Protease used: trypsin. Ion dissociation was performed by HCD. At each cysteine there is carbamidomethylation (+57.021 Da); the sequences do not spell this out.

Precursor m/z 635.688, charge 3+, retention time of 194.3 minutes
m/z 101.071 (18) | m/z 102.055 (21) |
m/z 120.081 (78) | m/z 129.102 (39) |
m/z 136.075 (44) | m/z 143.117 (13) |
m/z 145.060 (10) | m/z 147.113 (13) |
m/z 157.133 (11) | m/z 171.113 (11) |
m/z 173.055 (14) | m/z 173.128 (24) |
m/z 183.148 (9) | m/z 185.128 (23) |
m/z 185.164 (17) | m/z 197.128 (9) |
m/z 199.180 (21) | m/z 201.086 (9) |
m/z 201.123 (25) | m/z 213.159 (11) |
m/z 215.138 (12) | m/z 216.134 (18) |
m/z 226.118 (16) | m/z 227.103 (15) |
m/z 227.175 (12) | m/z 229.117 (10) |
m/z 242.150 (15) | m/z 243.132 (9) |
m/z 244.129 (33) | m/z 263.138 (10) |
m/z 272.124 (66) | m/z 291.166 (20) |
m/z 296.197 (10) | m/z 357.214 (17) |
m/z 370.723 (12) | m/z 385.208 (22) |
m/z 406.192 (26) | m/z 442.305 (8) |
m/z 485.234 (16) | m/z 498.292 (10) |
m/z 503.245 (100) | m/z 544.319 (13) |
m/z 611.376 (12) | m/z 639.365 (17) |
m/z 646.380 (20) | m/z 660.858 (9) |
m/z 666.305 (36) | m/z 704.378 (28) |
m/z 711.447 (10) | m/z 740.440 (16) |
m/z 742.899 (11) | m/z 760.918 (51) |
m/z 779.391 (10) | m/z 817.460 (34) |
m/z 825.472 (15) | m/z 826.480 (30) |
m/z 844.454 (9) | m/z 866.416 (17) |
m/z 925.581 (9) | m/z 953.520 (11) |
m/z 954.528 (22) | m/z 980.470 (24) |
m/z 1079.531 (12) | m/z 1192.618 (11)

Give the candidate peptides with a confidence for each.
- N(deam)GVILSKLVNSLYPDGSK [probable]

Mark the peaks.
147.113 y1+, 291.166 y3+, 406.192 y4+, 503.245 y5+, 666.305 y6+, 779.391 y7+, 866.416 y8+, 980.470 y9+, 1079.531 y10+, 1192.618 y11+, 660.858 y12++, 704.378 y13++, 760.918 y14++, 817.460 y15++, 173.055 b2+, 272.124 b3+, 385.208 b4+, 498.292 b5+, 357.214 b7++, 129.102 y1-H2O+, 216.134 y2-H2O+, 485.234 y5-H2O+, 145.060 a2+, 244.129 a3+, 173.128 int LS-CO, 185.164 int VI-CO, 199.180 int IL-CO, 201.123 int LS, 213.159 int VI, 227.175 int IL, 442.305 int ILSK, 136.075 imm. Y

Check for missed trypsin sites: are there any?
The sequence shows 1: after K7.